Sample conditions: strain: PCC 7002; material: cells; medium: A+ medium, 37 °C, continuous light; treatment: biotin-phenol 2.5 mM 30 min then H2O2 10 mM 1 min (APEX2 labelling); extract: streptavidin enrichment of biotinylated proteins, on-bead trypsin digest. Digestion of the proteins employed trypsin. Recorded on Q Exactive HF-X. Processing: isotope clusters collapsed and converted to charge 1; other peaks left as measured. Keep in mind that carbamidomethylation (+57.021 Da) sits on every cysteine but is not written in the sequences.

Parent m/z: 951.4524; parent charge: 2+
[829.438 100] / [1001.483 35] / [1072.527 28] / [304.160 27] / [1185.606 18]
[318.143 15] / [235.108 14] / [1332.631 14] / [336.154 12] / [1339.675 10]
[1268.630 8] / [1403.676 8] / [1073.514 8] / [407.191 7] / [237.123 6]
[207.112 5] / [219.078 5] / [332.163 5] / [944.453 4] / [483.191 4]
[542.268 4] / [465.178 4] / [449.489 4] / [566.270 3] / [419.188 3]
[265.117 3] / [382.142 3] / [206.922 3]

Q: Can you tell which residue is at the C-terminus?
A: R = arginine.

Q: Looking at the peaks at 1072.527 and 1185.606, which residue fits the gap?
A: Difference 113.079, in line with leucine or isoleucine (L/I) (residue mass 113.084).

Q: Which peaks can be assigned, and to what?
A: 304.160 y2, 419.188 y3, 829.438 y7, 944.453 y8, 1001.483 y9, 1072.527 y10, 1185.606 y11, 1332.631 y12, 1403.676 y13, 235.108 b2, 336.154 b3, 1339.675 y13-CH4SO, 318.143 b3-H2O, 207.112 a2, 219.078 internal AM[Oxidation], 237.123 internal TY-CO, 265.117 internal TY, 332.163 internal AM[Oxidation]L, 382.142 internal YAM[Oxidation], 407.191 internal ATYA, 483.191 internal TYAM[Oxidation]

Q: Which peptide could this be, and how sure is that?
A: YATYAM[Oxidation]LAGDPSILDER - confident

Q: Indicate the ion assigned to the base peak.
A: The identity of the m/z 829.438 peak is y7: the last 7 residues (PSILDER), charge 1+.

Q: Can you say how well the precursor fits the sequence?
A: From the calculated m/z, 951.4511, an error of +1.3 ppm follows.